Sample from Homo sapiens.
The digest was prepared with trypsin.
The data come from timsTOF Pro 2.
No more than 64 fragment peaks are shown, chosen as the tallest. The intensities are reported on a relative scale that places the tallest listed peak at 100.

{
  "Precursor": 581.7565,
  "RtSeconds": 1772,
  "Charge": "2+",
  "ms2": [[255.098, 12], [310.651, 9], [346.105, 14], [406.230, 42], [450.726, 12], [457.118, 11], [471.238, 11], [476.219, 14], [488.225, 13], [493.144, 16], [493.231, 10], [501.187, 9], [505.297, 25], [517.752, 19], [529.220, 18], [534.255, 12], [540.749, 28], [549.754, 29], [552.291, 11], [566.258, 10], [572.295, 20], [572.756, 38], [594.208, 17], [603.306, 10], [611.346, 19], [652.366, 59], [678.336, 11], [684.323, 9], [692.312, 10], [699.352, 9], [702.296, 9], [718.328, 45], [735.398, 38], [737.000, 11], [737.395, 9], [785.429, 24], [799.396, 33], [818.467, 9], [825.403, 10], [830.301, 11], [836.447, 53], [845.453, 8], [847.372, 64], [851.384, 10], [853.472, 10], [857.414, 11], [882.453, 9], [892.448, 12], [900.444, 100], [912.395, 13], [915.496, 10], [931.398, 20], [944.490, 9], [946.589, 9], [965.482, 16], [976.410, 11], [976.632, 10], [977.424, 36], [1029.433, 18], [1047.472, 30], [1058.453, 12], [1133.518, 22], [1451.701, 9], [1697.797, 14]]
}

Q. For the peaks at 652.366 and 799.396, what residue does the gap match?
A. gap=147.030; residue=methionine (M) with oxidation; residue mass=147.035

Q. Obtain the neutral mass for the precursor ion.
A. 1161.498 Da, obtained as 2 × (m/z − 1.00728).

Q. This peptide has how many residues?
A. Number of residues: 10.

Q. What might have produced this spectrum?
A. {"DM(ox)TM(ox)FVTASK": "almost certain"}

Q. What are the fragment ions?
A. 406.23 y4+, 505.30 y5+, 652.37 y6+, 799.40 y7+, 900.44 y8+, 450.73 y8++, 1047.47 y9+, 735.40 y7-CH4SO+, 836.45 y8-CH4SO+, 346.11 b3-H2O+, 493.14 b4-H2O+, 549.75 prec-CH4SO++, 572.76 prec-H2O++

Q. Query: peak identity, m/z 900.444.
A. m/z 900.444 is labelled y8+, which refers to the last 8 residues (TMFVTASK), charge 1+.

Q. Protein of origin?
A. Eukaryotic translation initiation factor 3 subunit I (EIF3I, Q13347), residues 199 to 208.

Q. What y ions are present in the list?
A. y4, y5, y6, y7, y8 and y9.

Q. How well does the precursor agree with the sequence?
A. Computed m/z 581.7596, giving -5.3 ppm error.